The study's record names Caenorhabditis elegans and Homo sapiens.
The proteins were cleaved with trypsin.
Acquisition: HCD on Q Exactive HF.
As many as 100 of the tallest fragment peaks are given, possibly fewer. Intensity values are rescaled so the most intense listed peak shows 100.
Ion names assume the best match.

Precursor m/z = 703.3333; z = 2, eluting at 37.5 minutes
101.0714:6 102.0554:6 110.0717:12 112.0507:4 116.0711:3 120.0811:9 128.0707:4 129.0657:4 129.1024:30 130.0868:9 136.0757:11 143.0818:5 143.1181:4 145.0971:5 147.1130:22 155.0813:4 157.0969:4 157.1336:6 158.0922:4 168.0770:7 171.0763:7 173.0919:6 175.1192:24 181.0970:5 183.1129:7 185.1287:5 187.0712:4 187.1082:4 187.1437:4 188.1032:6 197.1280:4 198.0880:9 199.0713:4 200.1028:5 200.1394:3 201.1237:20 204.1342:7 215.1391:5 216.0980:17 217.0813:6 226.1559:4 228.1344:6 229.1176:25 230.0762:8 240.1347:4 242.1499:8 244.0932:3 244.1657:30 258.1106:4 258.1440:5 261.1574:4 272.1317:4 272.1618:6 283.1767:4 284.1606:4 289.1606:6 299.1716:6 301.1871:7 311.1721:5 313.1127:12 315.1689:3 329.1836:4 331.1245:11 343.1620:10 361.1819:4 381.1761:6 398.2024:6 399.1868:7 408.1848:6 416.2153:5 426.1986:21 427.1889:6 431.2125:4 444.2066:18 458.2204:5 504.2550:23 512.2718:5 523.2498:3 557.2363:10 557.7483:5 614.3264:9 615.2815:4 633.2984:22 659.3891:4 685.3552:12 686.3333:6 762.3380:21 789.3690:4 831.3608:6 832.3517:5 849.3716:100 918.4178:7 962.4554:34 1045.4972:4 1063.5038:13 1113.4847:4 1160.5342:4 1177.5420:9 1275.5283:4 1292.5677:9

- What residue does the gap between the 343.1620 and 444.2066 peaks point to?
  The gap comes to 101.0446. The residue that fits is threonine (T), residue mass 101.0477.

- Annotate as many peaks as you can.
  y1 +R 175.1192, y2 +N 289.1606, y4 +SQ 504.2550, y5 +E 633.2984, y6 +E 762.3380, y7 +S 849.3716, y8 +L 962.4554, y9 +T 1063.5038, y10 +N 1177.5420, y11 +D 1292.5677, b2 +ID 229.1176, b3 +N 343.1620, b4 +T 444.2066, y1-17 158.0922, y2-17 272.1317, y5-18 615.2815, y7-18 831.3608, y7-17 832.3517, y9-18 1045.4972, y9-18^2 523.2498, y10-17 1160.5342, y11-17 1275.5283, b4-18 426.1986, b4-17 427.1889, a2 201.1237, a3 315.1689, a4 416.2153, internal TL-28 187.1437, internal NT-28 188.1032, internal TL-18 197.1280, internal NT-18 198.0880, internal SE-18 199.0713, internal TL 215.1391, internal NT 216.0980, internal SE 217.0813, internal DN 230.0762, internal NTL-18 311.1721, internal DNT-18 313.1127, internal NTL 329.1836, internal DNT 331.1245, internal TLSE 431.2125, imm(Q) 101.0714, imm(E) 102.0554

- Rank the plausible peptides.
  IDNTLSEESQNR
Certainty: 0.99

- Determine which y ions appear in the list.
  y1, y2, y4, y5, y6, y7, y8, y9, y10 and y11.

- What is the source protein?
  Uncharacterized protein (CELE_F40G9.5, C0Z1Y6, Caenorhabditis elegans), residues 159 to 170.

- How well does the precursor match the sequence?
  We calculate m/z 703.3313, so the error is +2.8 ppm.

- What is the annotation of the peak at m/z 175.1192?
  You are looking at y1 at m/z 175.1192, which corresponds to the last residue (R), charge 1+.